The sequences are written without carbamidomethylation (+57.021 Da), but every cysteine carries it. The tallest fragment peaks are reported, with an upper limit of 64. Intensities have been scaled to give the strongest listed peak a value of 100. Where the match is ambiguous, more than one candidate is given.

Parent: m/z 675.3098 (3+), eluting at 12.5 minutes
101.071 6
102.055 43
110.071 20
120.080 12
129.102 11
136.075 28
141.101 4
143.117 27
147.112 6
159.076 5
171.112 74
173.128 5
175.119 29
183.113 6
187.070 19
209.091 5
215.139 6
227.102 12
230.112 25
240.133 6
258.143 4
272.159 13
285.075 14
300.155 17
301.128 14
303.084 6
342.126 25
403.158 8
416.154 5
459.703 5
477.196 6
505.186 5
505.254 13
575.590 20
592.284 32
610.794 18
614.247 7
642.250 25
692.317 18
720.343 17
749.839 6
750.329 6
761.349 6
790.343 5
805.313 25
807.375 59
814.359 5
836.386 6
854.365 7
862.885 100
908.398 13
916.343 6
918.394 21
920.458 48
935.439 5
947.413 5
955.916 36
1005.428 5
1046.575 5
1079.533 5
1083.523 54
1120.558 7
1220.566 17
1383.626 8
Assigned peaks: y14++ at 862.89; b2 at 171.11; y7 at 807.38; y9 at 1083.52; y8 at 920.46; imm(E) at 102.06; y16++ at 955.92; y5 at 592.28; y1 at 175.12; imm(Y) at 136.08; a2 at 143.12; internal-PEDYHY at 805.31; internal-PEDYH at 642.25; internal-PED at 342.13; y15-H2O++ at 918.39; y14+++ at 575.59; imm(H) at 110.07; internal-GE at 187.07; y10++ at 610.79; b3 at 300.16; y6 at 720.34; internal-YH at 301.13; y4 at 505.25; a3 at 272.16; internal-EP at 227.10; y14-NH3++ at 854.37; y12++ at 749.84; imm(Q) at 101.07; internal-GE-CO at 159.08; internal-DYH at 416.15; y13++ at 814.36; y7-NH3 at 790.34; internal-EP-H2O at 209.09
Assignment: LGEPEDYHYLSQSGCIR
Reliability: secure, 99%
Mods: only the fixed ones | Formula: C87H130N24O30S | Error: -1.5 ppm | Matched intensity: 77% | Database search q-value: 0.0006 | Observed mass: 2022.908 Da | Residues the ladder does not order: D6-Y7, G14-I16

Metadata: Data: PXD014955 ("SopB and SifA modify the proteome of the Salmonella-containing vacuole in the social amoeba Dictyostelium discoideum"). Organisms in this study: Dictyostelium discoideum and Salmonella enterica subsp. enterica serovar Typhimurium str. 14028S. Proteolysis: trypsin. Setup: Q Exactive, HCD.